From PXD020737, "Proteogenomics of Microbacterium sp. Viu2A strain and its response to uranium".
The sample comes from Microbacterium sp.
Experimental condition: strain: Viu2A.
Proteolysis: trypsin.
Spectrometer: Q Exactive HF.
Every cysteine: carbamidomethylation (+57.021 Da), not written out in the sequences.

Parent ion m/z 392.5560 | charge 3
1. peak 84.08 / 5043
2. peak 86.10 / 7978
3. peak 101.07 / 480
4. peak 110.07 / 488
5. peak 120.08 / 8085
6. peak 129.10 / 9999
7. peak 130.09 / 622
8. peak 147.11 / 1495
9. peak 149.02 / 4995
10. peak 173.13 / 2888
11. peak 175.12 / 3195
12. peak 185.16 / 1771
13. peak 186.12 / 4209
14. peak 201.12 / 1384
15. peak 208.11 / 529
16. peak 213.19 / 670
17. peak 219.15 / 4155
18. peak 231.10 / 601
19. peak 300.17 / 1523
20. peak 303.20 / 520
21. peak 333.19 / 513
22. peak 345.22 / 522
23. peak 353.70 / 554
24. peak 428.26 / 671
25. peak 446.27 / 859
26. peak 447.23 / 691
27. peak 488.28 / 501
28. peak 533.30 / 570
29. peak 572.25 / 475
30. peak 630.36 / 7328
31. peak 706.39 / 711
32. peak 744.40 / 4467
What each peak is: {"120.08": "imm(F)", "630.36": "y6+", "84.08": "imm(K-NH3)", "744.40": "y7+", "219.15": "a2+", "175.12": "y1+", "300.17": "int. GKN", "446.27": "y4+", "428.26": "y4-H2O+", "533.30": "y5+", "345.22": "y3+"}
Likeliest peptide: VFGKNPSTAVR, probability 99%
Molecular formula: C52H86N16O15
Monoisotopic mass: 1174.6459 Da
Matched intensity: 46%
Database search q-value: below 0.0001